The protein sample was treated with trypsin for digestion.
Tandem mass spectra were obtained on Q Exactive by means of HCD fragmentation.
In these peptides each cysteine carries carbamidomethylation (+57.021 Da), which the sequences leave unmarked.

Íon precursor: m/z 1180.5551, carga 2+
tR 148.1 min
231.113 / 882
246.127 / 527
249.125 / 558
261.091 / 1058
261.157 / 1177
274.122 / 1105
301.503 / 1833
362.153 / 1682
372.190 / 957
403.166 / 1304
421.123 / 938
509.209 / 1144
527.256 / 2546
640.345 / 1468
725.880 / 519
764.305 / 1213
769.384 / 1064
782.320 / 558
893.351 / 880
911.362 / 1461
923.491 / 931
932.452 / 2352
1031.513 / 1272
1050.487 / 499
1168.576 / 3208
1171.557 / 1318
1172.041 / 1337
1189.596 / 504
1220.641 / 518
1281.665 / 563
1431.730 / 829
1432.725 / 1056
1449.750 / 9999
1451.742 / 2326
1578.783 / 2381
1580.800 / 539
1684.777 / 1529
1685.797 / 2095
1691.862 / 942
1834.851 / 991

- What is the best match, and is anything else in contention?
  FTMECLEPAIHVYELHENK (0.99)

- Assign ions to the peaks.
  1449.75 = y12, 1168.58 = y9, 527.26 = y4, 1578.78 = y13, 932.45 = y7, 362.15 = b3-H2O, 640.35 = y5, 911.36 = b7, 1172.04 = precursor-NH3^2+, 1171.56 = precursor-H2O^2+, 403.17 = int. ECL, 1031.51 = y8, 764.31 = b6-H2O, 261.16 = y2, 509.21 = b4, 274.12 = int. CL, 769.38 = y6, 261.09 = int. ME, 1432.73 = y12-NH3, 1834.85 = y15-NH3, 372.19 = y3-H2O, 1691.86 = y14, 421.12 = int. MEC, 231.11 = b2-H2O, 893.35 = b7-H2O, 1431.73 = y12-H2O, 1281.67 = y10, 249.13 = b2, 782.32 = b6, 246.13 = int. CL-CO, 1050.49 = b17^2+

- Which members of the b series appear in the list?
  b2, b4, b6, b7 and b17.